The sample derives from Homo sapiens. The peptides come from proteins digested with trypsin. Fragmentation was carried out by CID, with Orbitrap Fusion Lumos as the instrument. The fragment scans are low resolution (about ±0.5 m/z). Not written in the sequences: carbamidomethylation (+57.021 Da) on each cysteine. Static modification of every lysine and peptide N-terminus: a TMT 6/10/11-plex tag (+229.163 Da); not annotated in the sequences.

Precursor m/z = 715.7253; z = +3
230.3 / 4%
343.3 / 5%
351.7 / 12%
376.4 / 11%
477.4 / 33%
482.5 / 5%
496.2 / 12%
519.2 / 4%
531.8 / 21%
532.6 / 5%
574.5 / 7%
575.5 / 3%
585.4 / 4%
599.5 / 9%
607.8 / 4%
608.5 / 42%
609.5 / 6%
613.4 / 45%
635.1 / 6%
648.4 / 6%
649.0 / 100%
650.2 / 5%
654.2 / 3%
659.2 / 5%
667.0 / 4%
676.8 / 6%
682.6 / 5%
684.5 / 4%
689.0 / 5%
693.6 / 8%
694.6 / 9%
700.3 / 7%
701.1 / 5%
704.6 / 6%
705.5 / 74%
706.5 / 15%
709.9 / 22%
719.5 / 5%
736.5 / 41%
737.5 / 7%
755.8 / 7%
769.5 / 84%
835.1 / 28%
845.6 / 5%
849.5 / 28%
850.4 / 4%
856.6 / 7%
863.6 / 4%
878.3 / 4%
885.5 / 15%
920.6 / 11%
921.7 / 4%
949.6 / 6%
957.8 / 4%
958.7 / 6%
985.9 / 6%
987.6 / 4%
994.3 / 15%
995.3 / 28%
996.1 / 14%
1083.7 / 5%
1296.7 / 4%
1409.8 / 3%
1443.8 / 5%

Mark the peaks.
b2++ = 351.7, y1 = 376.4, y2 = 477.4, b4++ = 496.2, b5++ = 531.8, y3 = 608.5, y3 13C = 609.5, b6++ = 613.4, b7++ = 649.0, b2-H2O = 684.5, b8++ = 705.5, parent-H2O+++ = 709.9, y4-NH3 = 719.5, y4 = 736.5, y4 13C = 737.5, b9++ = 769.5, b10++ = 835.1, b3-NH3 = 845.6, y5 = 849.5, y5 13C = 850.4, b11++ = 885.5, y6 = 920.6, y6 13C = 921.7, y7 = 1083.7, b7 = 1296.7, b8 = 1409.8, y10 = 1443.8

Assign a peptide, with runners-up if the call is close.
KDCEAYALQMTK (prob. 99%)

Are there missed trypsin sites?
1, C-terminal to K1.

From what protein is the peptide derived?
Exosome RNA helicase MTR4 (MTREX, P42285), residues 397 to 408.

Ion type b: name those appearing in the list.
b2, b4, b5, b6, b7, b8, b9, b10 and b11.

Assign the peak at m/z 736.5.
Assignment for m/z 736.5: y4, i.e. the last 4 residues (QMTK), charge 1+.